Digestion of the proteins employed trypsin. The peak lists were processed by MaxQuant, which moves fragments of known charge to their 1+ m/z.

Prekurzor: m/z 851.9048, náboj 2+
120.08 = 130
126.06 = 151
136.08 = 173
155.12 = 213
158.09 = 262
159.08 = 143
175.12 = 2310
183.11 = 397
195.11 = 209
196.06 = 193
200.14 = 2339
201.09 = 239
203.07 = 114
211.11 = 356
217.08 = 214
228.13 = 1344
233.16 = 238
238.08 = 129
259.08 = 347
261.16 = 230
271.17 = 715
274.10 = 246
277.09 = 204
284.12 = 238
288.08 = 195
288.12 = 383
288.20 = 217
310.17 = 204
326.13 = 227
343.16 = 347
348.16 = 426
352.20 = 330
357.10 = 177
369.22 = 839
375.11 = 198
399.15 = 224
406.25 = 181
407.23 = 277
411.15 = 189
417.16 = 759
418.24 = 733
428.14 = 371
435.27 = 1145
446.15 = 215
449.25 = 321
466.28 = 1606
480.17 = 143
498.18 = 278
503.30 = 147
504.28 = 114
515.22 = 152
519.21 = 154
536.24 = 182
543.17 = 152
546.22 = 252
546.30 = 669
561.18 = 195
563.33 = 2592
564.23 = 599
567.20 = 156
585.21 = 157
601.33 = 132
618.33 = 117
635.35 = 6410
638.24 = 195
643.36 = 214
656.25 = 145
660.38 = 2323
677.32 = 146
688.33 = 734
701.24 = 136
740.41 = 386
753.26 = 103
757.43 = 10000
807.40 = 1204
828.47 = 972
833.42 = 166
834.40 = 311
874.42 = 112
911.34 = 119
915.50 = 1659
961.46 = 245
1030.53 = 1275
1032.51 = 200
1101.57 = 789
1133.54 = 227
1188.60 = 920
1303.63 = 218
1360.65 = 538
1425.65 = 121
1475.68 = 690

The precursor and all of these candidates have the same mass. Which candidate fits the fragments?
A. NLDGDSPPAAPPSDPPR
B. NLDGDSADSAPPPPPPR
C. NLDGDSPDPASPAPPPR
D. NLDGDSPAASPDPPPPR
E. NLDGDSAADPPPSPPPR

B; NLDGDSADSAPPPPPPR.

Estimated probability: 0.99
Peak identities: y1-NH3 = 158.09; int SA = 159.08; y1 = 175.12; int PP = 195.11; a2 = 200.14; int DS = 203.07; b2-NH3 = 211.11; b2 = 228.13; int DSA = 274.10; int DGD = 288.08; b3-NH3 = 326.13; b3 = 343.16; y3-NH3 = 352.20; y3 = 369.22; int DGDS = 375.11; y4-NH3 = 449.25; y4 = 466.28; b5-NH3 = 498.18; y5-NH3 = 546.30; y5 = 563.33; b6-NH3 = 585.21; y6-NH3 = 643.36; b7-NH3 = 656.25; y6 = 660.38; y7-NH3 = 740.41; y7 = 757.43; y8 = 828.47; y9 = 915.50; y10 = 1030.53; y11 = 1101.57; y12 = 1188.60; y13 = 1303.63; y14 = 1360.65; y15 = 1475.68